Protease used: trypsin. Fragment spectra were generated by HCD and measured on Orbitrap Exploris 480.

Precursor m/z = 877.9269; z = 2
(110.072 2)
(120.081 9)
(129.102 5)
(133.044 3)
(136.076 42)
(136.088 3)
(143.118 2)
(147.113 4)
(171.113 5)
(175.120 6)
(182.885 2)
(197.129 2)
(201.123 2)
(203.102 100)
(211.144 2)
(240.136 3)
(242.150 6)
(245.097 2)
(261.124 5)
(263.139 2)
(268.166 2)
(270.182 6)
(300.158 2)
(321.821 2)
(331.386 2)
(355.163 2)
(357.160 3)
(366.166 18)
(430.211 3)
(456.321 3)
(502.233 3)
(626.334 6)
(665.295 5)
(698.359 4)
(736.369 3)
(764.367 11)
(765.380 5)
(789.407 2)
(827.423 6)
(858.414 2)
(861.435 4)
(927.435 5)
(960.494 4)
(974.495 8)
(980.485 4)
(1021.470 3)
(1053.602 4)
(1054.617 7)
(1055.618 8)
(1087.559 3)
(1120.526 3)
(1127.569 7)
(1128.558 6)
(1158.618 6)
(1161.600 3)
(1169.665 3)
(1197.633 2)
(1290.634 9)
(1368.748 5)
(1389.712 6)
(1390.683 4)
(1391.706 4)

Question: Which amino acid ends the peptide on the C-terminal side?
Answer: It is serine (S).

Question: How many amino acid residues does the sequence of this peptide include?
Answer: The peptide has 16 residues.

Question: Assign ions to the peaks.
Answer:
- y_2 +PS, 203.102
- y_3 +Y, 366.166
- b_2 +GI, 171.113
- b_3 +V, 270.182
- b_4 +C(+57.02), 430.211
- b_6 +PV, 626.334
- b_10, 980.485
- b_11 +F, 1127.569
- b_12 +Y, 1290.634
- b_13 +V, 1389.712
- a_2, 143.118
- internal-PV, 197.129
- internal-YP, 261.124
- internal-YV, 263.139
- internal-PEGA, 355.163
- internal-VC(+57.02)P, 357.160
- internal-PEGAF, 502.233
- internal-PEGAFY, 665.295
- imm(F), 120.081
- imm(C(cam)), 133.044
- imm(Y), 136.076

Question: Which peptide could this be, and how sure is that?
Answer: GIVC(+57.02)PVPEGAFYVYPS
Assignment confidence: 99%